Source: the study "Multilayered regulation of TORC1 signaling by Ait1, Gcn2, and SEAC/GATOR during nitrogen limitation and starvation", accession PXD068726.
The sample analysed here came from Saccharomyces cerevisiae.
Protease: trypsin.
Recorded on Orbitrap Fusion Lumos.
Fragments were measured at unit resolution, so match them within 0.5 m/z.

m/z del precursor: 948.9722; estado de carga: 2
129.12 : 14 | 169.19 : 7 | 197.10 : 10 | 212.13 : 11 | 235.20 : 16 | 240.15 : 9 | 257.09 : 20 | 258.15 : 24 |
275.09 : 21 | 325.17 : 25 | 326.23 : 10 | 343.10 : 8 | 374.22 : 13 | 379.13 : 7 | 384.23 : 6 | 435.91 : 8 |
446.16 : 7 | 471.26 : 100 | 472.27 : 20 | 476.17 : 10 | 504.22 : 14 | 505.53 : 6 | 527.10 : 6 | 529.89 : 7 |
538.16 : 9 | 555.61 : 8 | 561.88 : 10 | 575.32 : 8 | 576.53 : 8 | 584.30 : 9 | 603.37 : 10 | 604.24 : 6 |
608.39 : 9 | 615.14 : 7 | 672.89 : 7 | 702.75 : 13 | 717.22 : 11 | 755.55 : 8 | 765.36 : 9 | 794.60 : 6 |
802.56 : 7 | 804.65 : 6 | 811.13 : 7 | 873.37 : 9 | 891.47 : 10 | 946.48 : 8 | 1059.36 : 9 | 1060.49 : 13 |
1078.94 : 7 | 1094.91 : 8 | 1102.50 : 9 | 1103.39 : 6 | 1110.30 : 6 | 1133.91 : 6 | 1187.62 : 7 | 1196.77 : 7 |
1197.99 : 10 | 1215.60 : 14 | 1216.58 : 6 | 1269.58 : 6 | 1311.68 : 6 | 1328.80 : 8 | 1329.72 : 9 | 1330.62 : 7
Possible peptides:
* S(ph)AEPHVNSSPNLIPVQK (0.75)
* SAEPHVNSS(ph)PNLIPVQK (0.15)
These differ only in where the modification sits.
Protein: RNA-binding protein VTS1 (VTS1, Q08831)
Location: 311-327
Precursor neutral mass: 1895.930 Da
Fragment annotation (best match): y1-H2O 129.12, y2-H2O 257.09, y2-NH3 258.15, y2 275.09, y3 374.22, y4 471.26, y4 iso1 472.27, b5-H3PO4 504.22, y5 584.30, b6-H3PO4 603.37, b12-H3PO4++ 608.39, b7-H3PO4 717.22, y14++ 765.36, b9-H3PO4 or y8-NH3 891.47, b11-H3PO4 1102.50, b11-H3PO4 iso1 1103.39, y11 1196.77, b12-H3PO4 1215.60, b12-H3PO4 iso1 1216.58, b13-H3PO4 1328.80